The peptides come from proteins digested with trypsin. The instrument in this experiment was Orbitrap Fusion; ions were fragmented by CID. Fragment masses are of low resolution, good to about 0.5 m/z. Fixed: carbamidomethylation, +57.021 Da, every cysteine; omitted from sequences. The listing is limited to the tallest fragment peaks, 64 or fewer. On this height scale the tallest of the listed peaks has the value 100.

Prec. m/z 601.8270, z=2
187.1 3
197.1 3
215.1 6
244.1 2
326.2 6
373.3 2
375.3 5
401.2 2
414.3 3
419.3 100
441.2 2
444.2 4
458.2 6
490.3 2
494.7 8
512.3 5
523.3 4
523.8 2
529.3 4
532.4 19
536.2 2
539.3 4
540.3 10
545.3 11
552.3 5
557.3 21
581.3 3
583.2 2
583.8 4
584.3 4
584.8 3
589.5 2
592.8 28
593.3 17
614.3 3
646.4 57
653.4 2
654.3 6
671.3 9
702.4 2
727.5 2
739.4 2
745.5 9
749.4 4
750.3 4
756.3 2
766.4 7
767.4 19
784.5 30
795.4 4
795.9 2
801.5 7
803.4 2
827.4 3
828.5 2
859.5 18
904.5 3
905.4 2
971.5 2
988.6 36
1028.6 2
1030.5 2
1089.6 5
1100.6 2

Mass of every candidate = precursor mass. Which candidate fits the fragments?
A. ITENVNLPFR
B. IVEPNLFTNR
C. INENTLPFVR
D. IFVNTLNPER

Pick A, ITENVNLPFR.

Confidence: 0.99
Peaks accounted for:
187.1 a2
197.1 b2-H2O
215.1 b2
326.2 b3-H2O
401.2 y3-H2O
419.3 y3
441.2 b4-NH3
458.2 b4
494.7 y8 2+
529.3 a5
532.4 y4
539.3 b5-H2O
540.3 b5-NH3
545.3 y9 2+
557.3 b5
592.8 parent-H2O 2+
646.4 y5
653.4 b6-H2O
654.3 b6-NH3
671.3 b6
745.5 y6
766.4 b7-H2O
767.4 b7-NH3
784.5 b7
859.5 y7
971.5 y8-NH3
988.6 y8
1028.6 b9
1089.6 y9